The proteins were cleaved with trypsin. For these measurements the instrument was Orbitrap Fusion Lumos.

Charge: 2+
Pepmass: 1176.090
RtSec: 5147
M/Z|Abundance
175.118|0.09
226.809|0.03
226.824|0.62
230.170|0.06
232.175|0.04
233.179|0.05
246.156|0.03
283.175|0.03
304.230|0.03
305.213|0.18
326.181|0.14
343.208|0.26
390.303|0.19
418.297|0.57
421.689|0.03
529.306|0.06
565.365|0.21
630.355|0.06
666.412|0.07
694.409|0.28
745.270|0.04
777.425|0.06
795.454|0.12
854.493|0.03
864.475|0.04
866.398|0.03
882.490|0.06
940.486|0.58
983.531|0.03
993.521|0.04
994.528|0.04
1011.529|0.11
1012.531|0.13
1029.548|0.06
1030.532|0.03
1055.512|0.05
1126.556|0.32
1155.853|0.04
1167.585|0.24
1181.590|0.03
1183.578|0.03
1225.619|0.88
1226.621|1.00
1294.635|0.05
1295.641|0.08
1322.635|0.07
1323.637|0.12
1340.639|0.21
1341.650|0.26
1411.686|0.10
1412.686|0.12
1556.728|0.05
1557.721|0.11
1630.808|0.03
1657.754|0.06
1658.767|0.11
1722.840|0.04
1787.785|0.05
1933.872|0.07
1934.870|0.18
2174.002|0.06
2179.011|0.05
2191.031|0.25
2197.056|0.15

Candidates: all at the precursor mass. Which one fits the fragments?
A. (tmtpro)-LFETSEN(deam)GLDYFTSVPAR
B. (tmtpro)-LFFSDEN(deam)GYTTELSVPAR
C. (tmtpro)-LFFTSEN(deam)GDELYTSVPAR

(tmtpro)-LFETSEN(deam)GLDYFTSVPAR, candidate A. Matched b and y ions per candidate: 22 for A, 7 for B and 10 for C.

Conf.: confident
Explained peaks: 175.12 = y1, 246.16 = y2, 305.21 = intact tag, 326.18 = y3-NH3, 343.21 = y3, 390.30 = a1, 418.30 = b1, 529.31 = y5, 565.37 = b2, 630.36 = y6, 666.41 = a3, 694.41 = b3, 777.43 = y7, 795.45 = b4, 854.49 = a5, 864.48 = b5-H2O, 882.49 = b5, 940.49 = y8, 983.53 = a6, 993.52 = b6-H2O, 994.53 = b6-H2O+i, 1011.53 = b6, 1012.53 = b6+i, 1055.51 = y9, 1126.56 = b7, 1183.58 = b8, 1225.62 = y11, 1226.62 = y11+i, 1322.64 = y12-H2O, 1340.64 = y12, 1341.65 = y12+i, 1411.69 = b10, 1412.69 = b10+i, 1556.73 = y14, 1557.72 = b11-NH3, 1657.75 = y15, 1658.77 = y15+i, 1933.87 = y17